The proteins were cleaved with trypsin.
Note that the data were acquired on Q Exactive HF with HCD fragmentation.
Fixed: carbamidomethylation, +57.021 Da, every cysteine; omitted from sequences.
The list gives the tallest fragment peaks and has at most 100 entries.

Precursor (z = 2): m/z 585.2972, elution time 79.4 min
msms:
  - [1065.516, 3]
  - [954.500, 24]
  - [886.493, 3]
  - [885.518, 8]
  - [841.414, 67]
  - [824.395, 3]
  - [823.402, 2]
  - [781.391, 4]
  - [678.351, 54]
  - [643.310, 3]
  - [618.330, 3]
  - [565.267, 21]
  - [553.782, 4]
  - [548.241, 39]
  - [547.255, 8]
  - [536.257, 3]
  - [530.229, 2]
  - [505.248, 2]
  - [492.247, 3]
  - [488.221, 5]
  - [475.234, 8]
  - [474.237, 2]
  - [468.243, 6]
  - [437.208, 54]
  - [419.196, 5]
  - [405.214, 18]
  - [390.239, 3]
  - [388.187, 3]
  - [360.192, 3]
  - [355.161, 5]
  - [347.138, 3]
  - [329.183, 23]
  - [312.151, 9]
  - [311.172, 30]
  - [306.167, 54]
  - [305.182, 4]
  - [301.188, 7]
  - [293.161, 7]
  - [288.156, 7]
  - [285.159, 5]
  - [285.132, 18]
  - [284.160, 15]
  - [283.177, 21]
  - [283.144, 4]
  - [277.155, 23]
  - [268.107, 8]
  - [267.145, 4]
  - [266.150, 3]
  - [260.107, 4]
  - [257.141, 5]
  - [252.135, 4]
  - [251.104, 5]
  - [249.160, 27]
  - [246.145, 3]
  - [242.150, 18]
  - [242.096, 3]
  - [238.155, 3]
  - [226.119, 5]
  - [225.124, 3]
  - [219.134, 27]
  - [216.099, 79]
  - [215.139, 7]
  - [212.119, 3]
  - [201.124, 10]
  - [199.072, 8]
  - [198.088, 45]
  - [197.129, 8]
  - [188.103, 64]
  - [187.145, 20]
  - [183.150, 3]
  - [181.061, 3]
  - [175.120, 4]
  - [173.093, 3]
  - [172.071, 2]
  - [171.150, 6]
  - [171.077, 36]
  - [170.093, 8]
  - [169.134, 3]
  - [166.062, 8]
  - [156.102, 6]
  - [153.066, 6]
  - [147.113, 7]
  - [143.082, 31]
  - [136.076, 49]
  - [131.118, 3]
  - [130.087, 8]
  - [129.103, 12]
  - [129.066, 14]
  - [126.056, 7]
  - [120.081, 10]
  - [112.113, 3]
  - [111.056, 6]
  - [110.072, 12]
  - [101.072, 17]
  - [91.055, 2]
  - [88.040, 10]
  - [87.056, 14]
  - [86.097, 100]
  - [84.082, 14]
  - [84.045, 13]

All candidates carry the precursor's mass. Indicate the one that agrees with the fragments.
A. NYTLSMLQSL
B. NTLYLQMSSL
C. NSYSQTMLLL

(B)
b and y ions that find a matching peak: 4 for A, 10 for B and 0 for C.

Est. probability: 0.99
Ion assignments: 86.097 (immonium L/I) | 216.099 (b2) | 841.414 (y7) | 188.103 (a2) | 678.351 (y6) | 306.167 (y3) | 437.208 (y4) | 136.076 (immonium Y) | 198.088 (b2-H2O) | 548.241 (y5-NH3) | 311.172 (b3-H2O) | 219.134 (y2) | 249.160 (LY-CO internal) | 954.500 (y8) | 277.155 (LY internal) | 329.183 (b3) | 565.267 (y5) | 187.145 (TL-CO internal) | 242.150 (LQ internal) | 405.214 (YLQ internal) | 101.072 (immonium Q) | 87.056 (a1) | 84.045 (immonium Q-NH3) | 201.124 (y2-H2O) | 197.129 (TL-H2O internal) | 547.255 (y5-H2O) | 199.072 (b2-NH3) | 301.188 (a3) | 215.139 (TL internal) | 288.156 (y3-H2O) | 419.196 (y4-H2O) | 260.107 (QM internal) | 824.395 (y7-NH3) | 347.138 (QMS internal) | 390.239 (LYL internal) | 492.247 (b4) | 536.257 (YLQM internal) | 823.402 (y7-H2O) | 474.237 (b4-H2O)